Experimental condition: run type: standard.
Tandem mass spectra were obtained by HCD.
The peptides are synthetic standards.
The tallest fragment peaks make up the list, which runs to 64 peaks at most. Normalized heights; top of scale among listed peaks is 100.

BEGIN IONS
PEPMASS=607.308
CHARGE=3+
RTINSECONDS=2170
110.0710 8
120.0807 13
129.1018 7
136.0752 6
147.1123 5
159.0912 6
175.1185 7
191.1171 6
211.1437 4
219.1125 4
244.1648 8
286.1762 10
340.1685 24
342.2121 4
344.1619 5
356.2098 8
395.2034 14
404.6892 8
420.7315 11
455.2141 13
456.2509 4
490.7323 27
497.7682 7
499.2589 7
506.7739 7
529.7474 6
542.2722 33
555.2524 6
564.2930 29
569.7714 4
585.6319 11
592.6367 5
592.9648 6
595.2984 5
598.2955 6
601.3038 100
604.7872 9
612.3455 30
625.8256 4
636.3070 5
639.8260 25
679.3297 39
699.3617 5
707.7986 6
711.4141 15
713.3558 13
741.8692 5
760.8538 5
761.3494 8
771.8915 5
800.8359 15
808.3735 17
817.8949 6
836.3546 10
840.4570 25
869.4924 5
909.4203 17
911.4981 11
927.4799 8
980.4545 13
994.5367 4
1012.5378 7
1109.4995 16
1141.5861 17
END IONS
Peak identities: 175.1185 -> y1, 395.2034 -> y3, 542.2722 -> y4, 679.3297 -> y5, 340.1685 -> y5(2+), 808.3735 -> y6, 404.6892 -> y6(2+), 909.4203 -> y7, 455.2141 -> y7(2+), 980.4545 -> y8, 490.7323 -> y8(2+), 1109.4995 -> y9, 555.2524 -> y9(2+), 604.7872 -> y10(2+), 564.2930 -> y14(3+), 499.2589 -> b4, 612.3455 -> b5, 711.4141 -> b6, 356.2098 -> b6(2+), 840.4570 -> b7, 420.7315 -> b7(2+), 911.4981 -> b8, 456.2509 -> b8(2+), 1012.5378 -> b9, 506.7739 -> b9(2+), 1141.5861 -> b10, 639.8260 -> b11(2+), 713.3558 -> b12(2+), 741.8692 -> b13(2+), 994.5367 -> b9-H2O, 497.7682 -> b9-H2O(2+), 601.3038 -> p-H2O(3+), 110.0710 -> immonium H, 120.0807 -> immonium F, 136.0752 -> immonium Y
Suggested sequence: ERVNIVEATEHFGYR, confident
Modifications: none | Molecular formula: C80H122N24O25 | Calculated mass: 1818.9013 Da